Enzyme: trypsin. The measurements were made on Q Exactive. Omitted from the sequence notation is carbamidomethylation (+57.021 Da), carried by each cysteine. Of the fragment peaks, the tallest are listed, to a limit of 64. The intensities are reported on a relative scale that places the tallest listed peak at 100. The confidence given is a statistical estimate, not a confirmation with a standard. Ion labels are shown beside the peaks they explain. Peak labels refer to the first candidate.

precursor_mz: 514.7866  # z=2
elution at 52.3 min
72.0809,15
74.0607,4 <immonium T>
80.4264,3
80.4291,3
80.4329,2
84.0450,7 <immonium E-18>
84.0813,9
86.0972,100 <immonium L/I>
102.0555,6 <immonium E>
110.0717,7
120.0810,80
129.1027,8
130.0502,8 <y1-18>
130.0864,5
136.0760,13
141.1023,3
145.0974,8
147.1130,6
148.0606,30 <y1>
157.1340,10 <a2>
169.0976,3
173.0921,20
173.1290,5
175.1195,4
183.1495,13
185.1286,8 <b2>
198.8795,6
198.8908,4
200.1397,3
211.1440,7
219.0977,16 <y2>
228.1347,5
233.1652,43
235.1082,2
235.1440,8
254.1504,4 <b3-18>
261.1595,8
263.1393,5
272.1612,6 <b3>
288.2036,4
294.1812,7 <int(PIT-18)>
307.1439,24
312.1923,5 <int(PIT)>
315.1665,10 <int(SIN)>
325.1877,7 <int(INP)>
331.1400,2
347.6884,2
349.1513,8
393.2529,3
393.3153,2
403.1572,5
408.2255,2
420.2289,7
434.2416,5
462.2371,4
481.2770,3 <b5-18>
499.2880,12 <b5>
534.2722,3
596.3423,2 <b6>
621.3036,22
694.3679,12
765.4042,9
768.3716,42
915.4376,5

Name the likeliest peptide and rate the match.
LASINPITAE
Assignment confidence: very high, 99%
Probably mixed in: LFFSNLCK, 2+, precursor 514.77. Ions: y1 147.1130, b2 261.1595, y2 307.1439, b3 408.2255, y3 420.2289, y4 534.2722, y5 621.3036, y6 768.3716, y7 915.4376